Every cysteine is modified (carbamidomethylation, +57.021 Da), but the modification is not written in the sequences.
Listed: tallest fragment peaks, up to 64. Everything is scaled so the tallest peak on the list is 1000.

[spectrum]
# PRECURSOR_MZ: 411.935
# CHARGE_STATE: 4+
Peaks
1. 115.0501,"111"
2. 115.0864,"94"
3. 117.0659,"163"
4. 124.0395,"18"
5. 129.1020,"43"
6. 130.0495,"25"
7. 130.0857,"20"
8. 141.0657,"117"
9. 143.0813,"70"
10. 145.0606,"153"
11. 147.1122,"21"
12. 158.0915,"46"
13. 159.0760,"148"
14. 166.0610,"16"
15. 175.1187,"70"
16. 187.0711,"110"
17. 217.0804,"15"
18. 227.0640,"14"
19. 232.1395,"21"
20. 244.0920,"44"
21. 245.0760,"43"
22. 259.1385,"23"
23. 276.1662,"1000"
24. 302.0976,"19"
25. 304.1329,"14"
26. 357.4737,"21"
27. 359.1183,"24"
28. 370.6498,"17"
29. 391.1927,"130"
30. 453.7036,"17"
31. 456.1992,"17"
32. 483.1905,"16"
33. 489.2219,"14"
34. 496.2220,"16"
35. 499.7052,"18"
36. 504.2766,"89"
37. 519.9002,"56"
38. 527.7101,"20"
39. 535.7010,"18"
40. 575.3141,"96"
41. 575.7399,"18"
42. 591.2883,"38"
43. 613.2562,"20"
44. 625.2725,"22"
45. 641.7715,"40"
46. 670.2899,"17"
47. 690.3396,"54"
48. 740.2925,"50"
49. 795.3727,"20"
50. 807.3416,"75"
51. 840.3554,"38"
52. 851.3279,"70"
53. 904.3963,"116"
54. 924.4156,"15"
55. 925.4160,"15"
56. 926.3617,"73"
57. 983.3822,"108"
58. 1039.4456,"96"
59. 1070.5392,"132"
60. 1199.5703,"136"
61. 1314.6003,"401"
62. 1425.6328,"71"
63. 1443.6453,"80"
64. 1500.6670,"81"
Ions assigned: 175.12 is y1; 276.17 is y2; 391.19 is y3; 504.28 is y4; 575.31 is y5; 690.34 is y6; 1070.54 is y9; 1199.57 is y10; 1314.60 is y11; 1443.65 is y12; 1500.67 is y13; 519.90 is y14(3+); 145.06 is b2; 357.47 is b10(3+); 158.09 is y1-NH3; 259.14 is y2-NH3; 591.29 is y10-H2O(2+); 1425.63 is y12-H2O; 117.07 is a2; 115.05 is internal GG; 159.08 is internal GE-CO; 187.07 is internal GE; 217.08 is internal ES; 227.06 is internal ED-H2O; 244.09 is internal GGE; 245.08 is internal ED; 302.10 is internal GED; 359.12 is internal GGED; 496.22 is internal SRHD
Interpretation: SGGEDESRHDALDTR - 0.99
Chemical formula: C63H101N23O29
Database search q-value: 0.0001
From protein: Disintegrin and metalloproteinase domain-containing protein 22 (ADAM22, Q9P0K1)
Position in protein: 59-73
Organism: Homo sapiens
Residues the ladder does not order: S7-H9

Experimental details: Source species: Homo sapiens. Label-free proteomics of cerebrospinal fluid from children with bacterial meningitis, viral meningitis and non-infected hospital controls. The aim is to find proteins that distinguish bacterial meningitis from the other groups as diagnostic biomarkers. The sample: material: cerebrospinal fluid. Protease for the digest: trypsin. The instrument used was Q Exactive. These are deconvoluted peaks, so an ion of higher charge, the precursor included, can appear at its 1+ m/z.